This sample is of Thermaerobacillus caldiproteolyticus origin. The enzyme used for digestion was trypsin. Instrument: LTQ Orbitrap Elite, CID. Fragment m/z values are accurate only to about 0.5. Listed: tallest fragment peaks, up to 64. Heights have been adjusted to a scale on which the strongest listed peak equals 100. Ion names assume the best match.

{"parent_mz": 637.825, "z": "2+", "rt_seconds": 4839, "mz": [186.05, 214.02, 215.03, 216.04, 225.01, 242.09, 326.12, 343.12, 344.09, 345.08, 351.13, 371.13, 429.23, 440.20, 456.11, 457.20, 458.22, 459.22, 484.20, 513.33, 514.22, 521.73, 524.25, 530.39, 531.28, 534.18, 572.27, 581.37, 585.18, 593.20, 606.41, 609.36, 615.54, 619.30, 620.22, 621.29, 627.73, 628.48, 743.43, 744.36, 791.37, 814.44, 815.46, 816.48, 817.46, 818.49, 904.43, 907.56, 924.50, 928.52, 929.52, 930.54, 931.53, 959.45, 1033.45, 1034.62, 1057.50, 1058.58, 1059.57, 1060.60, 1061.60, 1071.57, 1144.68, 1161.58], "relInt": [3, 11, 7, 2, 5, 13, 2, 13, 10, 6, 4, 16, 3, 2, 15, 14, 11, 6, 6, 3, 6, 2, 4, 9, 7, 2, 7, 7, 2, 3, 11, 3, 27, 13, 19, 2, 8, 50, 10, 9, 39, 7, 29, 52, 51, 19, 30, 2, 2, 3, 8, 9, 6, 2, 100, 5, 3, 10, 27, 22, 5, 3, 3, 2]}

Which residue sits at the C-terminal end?
Lysine, K.

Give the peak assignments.
y3 351.13
y4 514.22
y6 791.37
y7 904.43
y8 1033.45
y9 1161.58
y9++ 581.37
b2 242.09
b3 371.13
b4 484.20
b7 924.50
b8 1071.57
y2-H2O 186.05
b2-NH3 225.01
b6-H2O 743.43
a2 214.02
a3 343.12
a5 619.30
y8 isotope 1034.62

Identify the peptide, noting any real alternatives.
IQEIYNYFGK (prob. 0.99)

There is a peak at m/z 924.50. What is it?
The signal at m/z 924.50 is annotated b7: the first 7 residues (IQEIYNY), charge 1+.

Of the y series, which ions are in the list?
y3, y4, y6, y7, y8 and y9.